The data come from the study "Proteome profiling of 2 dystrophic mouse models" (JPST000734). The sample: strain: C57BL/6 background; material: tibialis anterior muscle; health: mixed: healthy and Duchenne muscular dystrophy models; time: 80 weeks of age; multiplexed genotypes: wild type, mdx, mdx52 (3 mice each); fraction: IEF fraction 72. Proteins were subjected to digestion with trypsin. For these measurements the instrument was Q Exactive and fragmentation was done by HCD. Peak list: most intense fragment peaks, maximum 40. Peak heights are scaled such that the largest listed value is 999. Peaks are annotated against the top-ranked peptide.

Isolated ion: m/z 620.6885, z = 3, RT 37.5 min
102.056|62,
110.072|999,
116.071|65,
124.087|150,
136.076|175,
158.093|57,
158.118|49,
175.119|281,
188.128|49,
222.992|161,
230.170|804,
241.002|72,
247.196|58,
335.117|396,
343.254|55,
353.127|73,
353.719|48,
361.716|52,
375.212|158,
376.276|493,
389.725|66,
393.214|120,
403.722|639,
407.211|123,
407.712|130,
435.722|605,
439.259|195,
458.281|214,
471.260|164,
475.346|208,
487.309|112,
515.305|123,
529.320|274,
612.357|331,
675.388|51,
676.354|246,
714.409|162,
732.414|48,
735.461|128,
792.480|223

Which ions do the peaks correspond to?
110.072 = imm. H, 136.076 = imm. Y, 230.170 = intact tag, 343.254 = b1, 376.276 = y1, 407.211 = b5++, 435.722 = b6++, 458.281 = b2, 475.346 = y2, 529.320 = b3, 612.357 = b4-CH4SO, 676.354 = b4, 735.461 = y4, 792.480 = y5

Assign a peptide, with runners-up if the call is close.
1. (tmt)-IDAM(ox)HGVVGPYVK(tmt): secure, 99%

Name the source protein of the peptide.
Phosphoglucomutase-1 (Pgm1, Q9D0F9), residues 222 to 234.

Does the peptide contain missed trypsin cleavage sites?
No.

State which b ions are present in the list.
b1, b2, b3, b4, b5 and b6.